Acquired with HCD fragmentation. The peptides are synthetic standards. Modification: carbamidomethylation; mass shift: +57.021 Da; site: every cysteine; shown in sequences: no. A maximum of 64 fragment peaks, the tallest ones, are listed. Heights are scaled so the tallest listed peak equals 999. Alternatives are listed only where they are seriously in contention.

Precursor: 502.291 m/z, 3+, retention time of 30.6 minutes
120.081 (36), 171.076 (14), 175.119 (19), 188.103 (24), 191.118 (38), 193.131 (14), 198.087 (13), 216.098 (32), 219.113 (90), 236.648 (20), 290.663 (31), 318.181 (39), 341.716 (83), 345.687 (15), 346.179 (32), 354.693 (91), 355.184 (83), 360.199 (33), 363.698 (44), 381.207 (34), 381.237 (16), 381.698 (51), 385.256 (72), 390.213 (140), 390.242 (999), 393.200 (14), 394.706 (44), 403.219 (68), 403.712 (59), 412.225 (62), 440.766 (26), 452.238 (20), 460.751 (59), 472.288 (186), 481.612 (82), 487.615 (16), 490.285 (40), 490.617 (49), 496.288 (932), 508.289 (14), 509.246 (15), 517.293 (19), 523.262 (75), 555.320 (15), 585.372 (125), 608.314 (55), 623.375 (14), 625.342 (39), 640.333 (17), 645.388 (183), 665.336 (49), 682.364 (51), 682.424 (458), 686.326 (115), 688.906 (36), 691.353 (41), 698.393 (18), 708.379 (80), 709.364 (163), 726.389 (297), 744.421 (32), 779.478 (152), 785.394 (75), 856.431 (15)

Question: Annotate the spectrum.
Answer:
175.119	y1
385.256	y3
193.131	y3 2+
472.288	y4
236.648	y4 2+
585.372	y5
682.424	y6
341.716	y6 2+
779.478	y7
390.242	y7 2+
440.766	y8 2+
645.388	y12 2+
688.906	y13 2+
216.098	b2
625.342	b6
726.389	b7
363.698	b7 2+
412.225	b8 2+
460.751	b9 2+
517.293	b10 2+
381.237	y7-H2O 2+
198.087	b2-H2O
509.246	b5-NH3
608.314	b6-NH3
708.379	b7-H2O
709.364	b7-NH3
354.693	b7-H2O 2+
355.184	b7-NH3 2+
403.219	b8-H2O 2+
403.712	b8-NH3 2+
452.238	b9-NH3 2+
508.289	b10-H2O 2+
188.103	a2
698.393	a7
496.288	precursor-H2O 3+

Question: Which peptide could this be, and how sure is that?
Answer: QSPRGVTPPLSPIR (0.99)

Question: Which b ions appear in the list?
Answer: b2, b6, b7, b8, b9 and b10.

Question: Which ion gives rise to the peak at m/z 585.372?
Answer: Peak m/z 585.372 -> y5: the last 5 residues (LSPIR), charge 1+.